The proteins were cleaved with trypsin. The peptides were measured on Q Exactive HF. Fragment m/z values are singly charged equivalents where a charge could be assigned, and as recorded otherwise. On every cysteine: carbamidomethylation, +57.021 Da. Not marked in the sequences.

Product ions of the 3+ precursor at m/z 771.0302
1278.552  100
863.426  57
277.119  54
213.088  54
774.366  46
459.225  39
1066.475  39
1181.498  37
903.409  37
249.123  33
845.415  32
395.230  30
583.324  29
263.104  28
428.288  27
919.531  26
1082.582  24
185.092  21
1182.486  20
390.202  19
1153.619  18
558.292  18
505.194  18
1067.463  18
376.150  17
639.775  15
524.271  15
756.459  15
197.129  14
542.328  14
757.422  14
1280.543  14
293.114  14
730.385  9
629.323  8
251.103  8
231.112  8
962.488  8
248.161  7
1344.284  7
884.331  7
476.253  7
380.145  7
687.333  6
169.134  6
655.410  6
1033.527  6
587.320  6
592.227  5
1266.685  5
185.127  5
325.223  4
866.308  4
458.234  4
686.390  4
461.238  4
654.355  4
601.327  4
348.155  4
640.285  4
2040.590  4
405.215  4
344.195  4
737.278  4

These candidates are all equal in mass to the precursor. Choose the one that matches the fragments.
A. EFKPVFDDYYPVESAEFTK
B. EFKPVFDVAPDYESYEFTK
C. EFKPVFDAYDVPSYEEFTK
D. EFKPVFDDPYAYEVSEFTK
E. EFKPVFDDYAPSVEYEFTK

B. How many b and y ions match? 7 for A, 16 for B, 8 for C, 7 for D and 9 for E.

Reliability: 0.99
Matched peaks:
248.16 y2+
395.23 y3+
524.27 y4+
687.33 y5+
774.37 y6+
903.41 y7+
1066.48 y8+
1181.50 y9+
1278.55 y10+
639.78 y10++
277.12 b2+
405.22 b3+
601.33 b5+
863.43 b7+
962.49 b8+
1033.53 b9+
583.32 b5-H2O+
730.39 b6-H2O+
845.42 b7-H2O+
249.12 a2+
169.13 internal-PV-CO
185.09 internal-PD-CO
197.13 internal-PV
213.09 internal-PD
251.10 internal-SY
263.10 internal-FD
293.11 internal-YE
325.22 internal-KPV
344.20 internal-PVF
376.15 internal-PDY
380.15 internal-YES
459.23 internal-PVFD
461.24 internal-VFDV
505.19 internal-PDYE
558.29 internal-PVFDV
592.23 internal-PDYES